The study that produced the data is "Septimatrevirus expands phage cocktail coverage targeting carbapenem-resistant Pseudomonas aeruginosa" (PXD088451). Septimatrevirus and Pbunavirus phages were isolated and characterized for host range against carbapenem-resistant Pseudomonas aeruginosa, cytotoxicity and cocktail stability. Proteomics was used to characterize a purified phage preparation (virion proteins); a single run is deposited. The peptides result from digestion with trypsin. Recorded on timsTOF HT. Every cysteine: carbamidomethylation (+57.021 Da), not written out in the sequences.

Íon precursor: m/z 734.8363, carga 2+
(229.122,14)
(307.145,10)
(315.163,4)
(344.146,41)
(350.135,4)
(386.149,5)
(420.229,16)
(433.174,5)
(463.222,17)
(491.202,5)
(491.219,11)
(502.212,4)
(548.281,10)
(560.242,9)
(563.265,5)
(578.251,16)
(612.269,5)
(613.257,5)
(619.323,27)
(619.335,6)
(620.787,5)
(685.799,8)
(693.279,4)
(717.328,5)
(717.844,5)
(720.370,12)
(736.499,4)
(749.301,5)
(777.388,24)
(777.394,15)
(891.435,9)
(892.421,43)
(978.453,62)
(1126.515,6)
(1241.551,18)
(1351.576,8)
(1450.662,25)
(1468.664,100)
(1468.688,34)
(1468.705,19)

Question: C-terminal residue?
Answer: Lysine, K.

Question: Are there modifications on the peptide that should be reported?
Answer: No, there is none to report.

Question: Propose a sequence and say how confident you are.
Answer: VEDFSNGTAGALCK (90%)

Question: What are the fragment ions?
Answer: y2 307.145, y3 420.229, y5 548.281, y6 619.323, y7 720.370, y8 777.394, y9 891.435, y10 978.453, y11²⁺ 563.265, y12²⁺ 620.787, b2 229.122, b3 344.146, b4 491.219, b5 578.251, b7 749.301, y12-NH3²⁺ 612.269, y13-H2O 1351.576, b5-H2O 560.242, a4 463.222, internal DFS 350.135

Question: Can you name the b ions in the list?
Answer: b2, b3, b4, b5 and b7.

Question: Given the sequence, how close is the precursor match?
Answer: theoretical_mz=734.8405; error=-5.7 ppm.

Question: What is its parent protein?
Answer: Capsid and scaffold protein (A0A6M4B771, Pseudomonas phage), residues 358 to 371.

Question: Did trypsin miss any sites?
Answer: No.